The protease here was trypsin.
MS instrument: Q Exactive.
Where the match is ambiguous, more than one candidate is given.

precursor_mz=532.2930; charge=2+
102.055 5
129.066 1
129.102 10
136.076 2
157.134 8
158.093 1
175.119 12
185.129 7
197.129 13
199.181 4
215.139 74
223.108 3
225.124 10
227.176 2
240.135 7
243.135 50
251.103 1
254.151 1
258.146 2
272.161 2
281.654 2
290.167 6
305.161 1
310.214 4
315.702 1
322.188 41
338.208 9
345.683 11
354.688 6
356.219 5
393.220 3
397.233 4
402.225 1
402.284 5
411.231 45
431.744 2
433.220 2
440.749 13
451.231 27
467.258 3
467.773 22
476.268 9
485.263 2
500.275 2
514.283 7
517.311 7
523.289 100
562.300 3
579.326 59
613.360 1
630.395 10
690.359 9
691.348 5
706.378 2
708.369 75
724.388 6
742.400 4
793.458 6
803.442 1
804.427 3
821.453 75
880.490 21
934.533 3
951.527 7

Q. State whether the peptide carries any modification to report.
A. No, nothing to report.

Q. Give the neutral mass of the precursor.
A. Using (m/z − 1.00728) × 2, the mass is 1062.571 Da.

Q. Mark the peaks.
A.
523.29	p-H2O^2
708.37	y5
821.45	y6
215.14	a2
579.33	y4
243.14	b2
411.23	y6^2
322.19	y2
451.23	y3
467.77	y7^2
175.12	y1
345.68	y5-H2O^2
225.12	b2-H2O
338.21	b3-H2O
690.36	y5-H2O
240.14	EK-H2O internal
724.39	b6-H2O
290.17	y4^2
354.69	y5^2
356.22	b3
691.35	y5-NH3
102.06	a1
199.18	LL-CO internal
742.40	b6
562.30	y4-NH3
804.43	y6-NH3
934.53	y7
227.18	LL internal
258.15	EK internal
281.65	y4-NH3^2
433.22	y3-H2O
500.28	LEKE internal
485.26	b4
158.09	y1-NH3
613.36	b5
305.16	y2-NH3
803.44	y6-H2O
402.23	y6-H2O^2

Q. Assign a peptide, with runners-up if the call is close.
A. ELLEKEFR
Probability: 99%
Lower-ranked matches: none
Probable second peptide in the scan: LASYLDKVR/2 at m/z 532.81, with b2 185.13, b3 272.16, y3 402.28, y4 517.31, y5 630.40, y6 793.46, y7 880.49, y8 951.53